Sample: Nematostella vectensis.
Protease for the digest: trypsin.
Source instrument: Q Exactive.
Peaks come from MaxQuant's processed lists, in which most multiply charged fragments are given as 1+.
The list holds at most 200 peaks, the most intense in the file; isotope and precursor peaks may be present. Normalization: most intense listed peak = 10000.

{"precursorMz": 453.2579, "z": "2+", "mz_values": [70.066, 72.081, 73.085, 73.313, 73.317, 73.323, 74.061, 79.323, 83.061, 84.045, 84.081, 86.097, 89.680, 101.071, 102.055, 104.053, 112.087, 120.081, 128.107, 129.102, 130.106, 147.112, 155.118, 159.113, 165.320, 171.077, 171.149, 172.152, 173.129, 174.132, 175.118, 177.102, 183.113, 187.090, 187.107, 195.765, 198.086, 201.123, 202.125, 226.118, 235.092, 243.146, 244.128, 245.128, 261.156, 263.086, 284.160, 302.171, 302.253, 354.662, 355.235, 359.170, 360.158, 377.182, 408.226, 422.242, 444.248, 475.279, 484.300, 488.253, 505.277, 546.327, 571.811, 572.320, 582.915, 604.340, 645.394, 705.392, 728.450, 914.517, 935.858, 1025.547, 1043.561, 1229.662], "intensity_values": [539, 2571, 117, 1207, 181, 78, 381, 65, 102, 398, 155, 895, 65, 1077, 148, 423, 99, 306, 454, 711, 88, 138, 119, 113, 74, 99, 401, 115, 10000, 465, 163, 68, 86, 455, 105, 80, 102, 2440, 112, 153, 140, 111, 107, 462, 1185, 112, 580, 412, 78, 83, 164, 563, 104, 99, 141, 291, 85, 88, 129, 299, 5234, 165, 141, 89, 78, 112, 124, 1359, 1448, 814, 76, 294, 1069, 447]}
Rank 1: TVTVPFNK [confident]
Modifications: none; Formula: C42H68N10O12; Matched intensity: 68%; Backbone bonds with an ion: 6 of 7; Organism: Nematostella vectensis; Precursor neutral mass: 904.501 Da; Cleavage: one end was not made by the enzyme; Order taken from the database: T1-V2
Identified fragments: [(70.066, "immonium P"), (72.081, "immonium V"), (73.085, "immonium V M+1"), (74.061, "a1+"), (84.081, "immonium K-NH3"), (120.081, "immonium F"), (129.102, "y1-H2O+"), (130.106, "y1-H2O+ M+1"), (147.112, "y1+"), (173.129, "a2+"), (174.132, "a2+ M+1"), (183.113, "b2-H2O+"), (201.123, "b2+"), (202.125, "b2+ M+1"), (243.146, "y2-H2O+"), (244.128, "y2-NH3+"), (245.128, "int. PF"), (261.156, "y2+"), (284.160, "b3-H2O+"), (302.171, "b3+"), (359.170, "int. PFN"), (408.226, "y3+"), (444.248, "p-H2O++"), (488.253, "y4-NH3+"), (505.277, "y4+"), (604.340, "y5+"), (705.392, "y6+")]